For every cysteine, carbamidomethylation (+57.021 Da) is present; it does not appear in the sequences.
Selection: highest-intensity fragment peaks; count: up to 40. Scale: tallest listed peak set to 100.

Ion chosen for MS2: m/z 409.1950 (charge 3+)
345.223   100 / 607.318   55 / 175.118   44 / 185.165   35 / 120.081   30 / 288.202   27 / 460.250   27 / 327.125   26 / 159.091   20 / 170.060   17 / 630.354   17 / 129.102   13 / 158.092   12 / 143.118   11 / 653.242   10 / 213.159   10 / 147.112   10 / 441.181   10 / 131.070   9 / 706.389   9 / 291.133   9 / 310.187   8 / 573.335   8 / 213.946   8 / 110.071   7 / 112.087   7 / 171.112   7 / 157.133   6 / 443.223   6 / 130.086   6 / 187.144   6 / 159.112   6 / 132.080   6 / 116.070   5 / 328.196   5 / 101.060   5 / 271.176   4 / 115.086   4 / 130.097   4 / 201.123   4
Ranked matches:
  MTM[Oxidation]CLLPSTR - 0.45
  M[Oxidation]TMCLLPSTR - 0.45
Species: Mus musculus; Neutral mass: 1224.563 Da
Peak assignments for the first candidate:
* 112.087 = immonium R-17
* 158.092 = y(1)-17
* 175.118 = y(1)
* 443.223 = y(4)-17
* 460.250 = y(4)
* 573.335 = y(5)
* 653.242 = b(5)

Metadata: Species of origin: Mus musculus. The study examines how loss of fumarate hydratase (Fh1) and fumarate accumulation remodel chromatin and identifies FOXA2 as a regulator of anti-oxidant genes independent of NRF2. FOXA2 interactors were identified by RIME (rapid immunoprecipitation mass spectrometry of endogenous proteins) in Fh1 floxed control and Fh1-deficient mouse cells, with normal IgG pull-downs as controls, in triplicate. Recorded for this sample: strain: Fh1-/- clone 1 cell line; material: cells; genotype: Fh1 knockout; time: 48 hours culture; extract: RIME immunoprecipitation, on-bead tryptic digest. Protease: trypsin. Mass spectrometer Q Exactive HF, fragmentation HCD.